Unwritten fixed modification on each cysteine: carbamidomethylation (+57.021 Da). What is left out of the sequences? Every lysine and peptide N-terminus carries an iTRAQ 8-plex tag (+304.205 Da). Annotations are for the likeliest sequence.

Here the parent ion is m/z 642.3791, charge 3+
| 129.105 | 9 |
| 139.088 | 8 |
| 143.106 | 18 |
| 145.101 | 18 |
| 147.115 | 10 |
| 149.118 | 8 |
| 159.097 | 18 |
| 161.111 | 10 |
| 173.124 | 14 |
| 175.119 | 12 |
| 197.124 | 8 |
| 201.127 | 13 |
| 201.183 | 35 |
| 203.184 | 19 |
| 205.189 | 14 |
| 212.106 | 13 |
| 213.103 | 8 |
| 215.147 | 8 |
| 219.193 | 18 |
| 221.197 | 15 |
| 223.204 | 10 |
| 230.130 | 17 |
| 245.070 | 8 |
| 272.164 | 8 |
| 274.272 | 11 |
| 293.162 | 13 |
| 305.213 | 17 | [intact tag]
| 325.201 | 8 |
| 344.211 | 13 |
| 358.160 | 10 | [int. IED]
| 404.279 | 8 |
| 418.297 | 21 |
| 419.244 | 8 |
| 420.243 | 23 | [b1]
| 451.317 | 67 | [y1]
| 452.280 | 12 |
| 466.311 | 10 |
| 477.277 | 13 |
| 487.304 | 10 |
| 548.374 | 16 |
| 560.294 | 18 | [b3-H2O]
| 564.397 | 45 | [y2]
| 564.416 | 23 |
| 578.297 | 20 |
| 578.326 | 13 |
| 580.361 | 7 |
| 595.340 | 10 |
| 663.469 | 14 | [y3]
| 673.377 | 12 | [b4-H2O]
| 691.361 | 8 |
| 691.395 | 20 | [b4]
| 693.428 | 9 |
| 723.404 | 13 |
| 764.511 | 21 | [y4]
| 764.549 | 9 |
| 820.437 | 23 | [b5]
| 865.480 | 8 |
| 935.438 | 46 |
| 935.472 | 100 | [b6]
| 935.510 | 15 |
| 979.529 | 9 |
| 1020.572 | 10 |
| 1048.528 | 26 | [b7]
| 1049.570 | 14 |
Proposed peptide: DGTIEDIITVLK
Estimated confidence: firm, 99%
Calculated mass: 1924.1342 Da | Mass error: -9.7 ppm | Explained intensity: 37% | Backbone bonds with an ion: 9 of 11 | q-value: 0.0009 | Observed mass: 1924.115 Da | Residues whose order the peaks leave open: G2-I4

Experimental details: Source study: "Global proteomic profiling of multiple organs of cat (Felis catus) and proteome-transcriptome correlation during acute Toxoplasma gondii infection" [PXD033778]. The biological source of the sample is Felis catus. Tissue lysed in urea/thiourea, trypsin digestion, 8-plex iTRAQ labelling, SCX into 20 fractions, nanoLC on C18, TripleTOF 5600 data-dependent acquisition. Recorded for this sample: time: 7 days post-infection. Cleavage enzyme: trypsin. Recorded on TripleTOF 5600.